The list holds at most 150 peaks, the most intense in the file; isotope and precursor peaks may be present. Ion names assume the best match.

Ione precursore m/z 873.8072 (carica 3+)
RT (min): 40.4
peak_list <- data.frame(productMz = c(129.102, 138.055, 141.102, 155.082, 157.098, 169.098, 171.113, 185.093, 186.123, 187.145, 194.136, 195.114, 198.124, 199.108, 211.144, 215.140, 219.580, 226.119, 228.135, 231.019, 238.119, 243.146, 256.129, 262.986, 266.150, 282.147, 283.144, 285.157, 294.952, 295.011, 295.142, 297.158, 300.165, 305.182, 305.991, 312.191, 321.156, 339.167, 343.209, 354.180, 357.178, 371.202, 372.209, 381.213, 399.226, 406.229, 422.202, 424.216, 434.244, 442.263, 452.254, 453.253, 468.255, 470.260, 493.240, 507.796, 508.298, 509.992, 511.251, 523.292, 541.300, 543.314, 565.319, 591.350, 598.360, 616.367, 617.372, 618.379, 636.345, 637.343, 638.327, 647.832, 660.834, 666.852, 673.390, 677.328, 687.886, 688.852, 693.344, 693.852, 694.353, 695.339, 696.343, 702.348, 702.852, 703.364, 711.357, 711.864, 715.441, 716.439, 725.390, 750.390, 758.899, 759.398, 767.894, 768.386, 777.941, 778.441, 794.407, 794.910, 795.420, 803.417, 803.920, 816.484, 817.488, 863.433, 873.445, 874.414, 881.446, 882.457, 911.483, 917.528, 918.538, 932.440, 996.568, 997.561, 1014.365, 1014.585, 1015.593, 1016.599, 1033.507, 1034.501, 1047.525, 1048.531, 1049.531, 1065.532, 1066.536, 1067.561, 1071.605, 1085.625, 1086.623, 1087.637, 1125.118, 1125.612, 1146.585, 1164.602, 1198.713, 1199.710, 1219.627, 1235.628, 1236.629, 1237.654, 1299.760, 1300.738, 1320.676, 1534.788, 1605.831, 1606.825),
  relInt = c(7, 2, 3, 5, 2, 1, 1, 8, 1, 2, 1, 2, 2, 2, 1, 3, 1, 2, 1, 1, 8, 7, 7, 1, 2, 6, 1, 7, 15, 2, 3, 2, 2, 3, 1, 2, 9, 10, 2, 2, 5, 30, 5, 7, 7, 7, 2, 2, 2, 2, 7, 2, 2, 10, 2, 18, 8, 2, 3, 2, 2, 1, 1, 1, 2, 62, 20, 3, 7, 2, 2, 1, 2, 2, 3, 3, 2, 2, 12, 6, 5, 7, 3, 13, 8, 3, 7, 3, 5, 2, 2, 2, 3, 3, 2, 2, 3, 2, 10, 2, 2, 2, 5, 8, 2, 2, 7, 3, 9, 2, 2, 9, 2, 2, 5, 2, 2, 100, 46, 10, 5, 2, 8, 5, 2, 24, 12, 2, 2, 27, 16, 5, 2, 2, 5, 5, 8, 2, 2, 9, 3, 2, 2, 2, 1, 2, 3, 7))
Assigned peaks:
305.182  y3+
406.229  y4+
616.367  y6+
715.441  y7+
816.484  y8+
917.528  y9+
1014.585  y10+
507.796  y10++
1085.625  y11+
543.314  y11++
1198.713  y12+
1299.760  y13+
777.941  y16++
1125.118  y24++
243.146  b2+
300.165  b3+
371.202  b4+
468.255  b5+
565.319  b6+
636.345  b7+
794.407  b9+
881.446  b10+
1065.532  b12+
1219.627  b14+
1320.676  b15+
660.834  b15++
711.357  b16++
1534.788  b17+
767.894  b17++
1605.831  b18+
803.417  b18++
129.102  y1-H2O+
598.360  y6-H2O+
996.568  y10-H2O+
591.350  y12-NH3++
1067.561  y23-H2O++
226.119  b2-NH3+
283.144  b3-NH3+
354.180  b4-NH3+
863.433  b10-H2O+
1047.525  b12-H2O+
702.348  b16-H2O++
758.899  b17-H2O++
343.209  a4+
141.102  internal AP-CO
155.082  internal PG
157.098  internal SP-CO
169.098  internal AP
171.113  internal PT-CO
185.093  internal SP
186.123  internal KG
187.145  internal TL-CO
195.114  internal PP
199.108  internal PT
211.144  internal PI
215.140  internal TL
238.119  internal PGT-H2O
256.129  internal PGT
266.150  internal APP
282.147  internal PSP
312.191  internal PIT
339.167  internal PSPG
357.178  internal PGTT
399.226  internal PTTV
470.260  internal PGTTL
511.251  internal PPAGTS
541.300  internal PGTTLA
508.298  y10++ isotope
617.372  y6+ isotope
618.379  y6+ 2nd isotope
637.343  b7+ isotope
702.852  b16-H2O++ isotope
711.864  b16++ isotope
716.439  y7+ isotope
759.398  b17-H2O++ isotope
778.441  y16++ isotope
803.920  b18++ isotope
817.488  y8+ isotope
882.457  b10+ isotope
918.538  y9+ isotope
1015.593  y10+ isotope
1016.599  y10+ 2nd isotope
1048.531  b12-H2O+ isotope
1049.531  b12-H2O+ 2nd isotope
1066.536  b12+ isotope
1086.623  y11+ isotope
1125.612  y24++ isotope
1199.710  y12+ isotope
Proposed peptide: (cam)-GKGAPPAGTSPSPGTTLAPTTVPITSAK (confidence 40%); or GK(cam)GAPPAGTSPSPGTTLAPTTVPITSAK (confidence 35%)
The doubt is over which residue is modified.
Measured neutral mass: 2618.400 Da

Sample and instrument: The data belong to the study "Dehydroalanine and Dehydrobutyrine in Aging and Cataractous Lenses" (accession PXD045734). Sample origin: Homo sapiens. The sample: material: lens fiber cells; extract: urea-insoluble fraction; lens region: cortex. The peptides come from proteins digested with trypsin. Mass spectrometer Q Exactive, fragmentation HCD.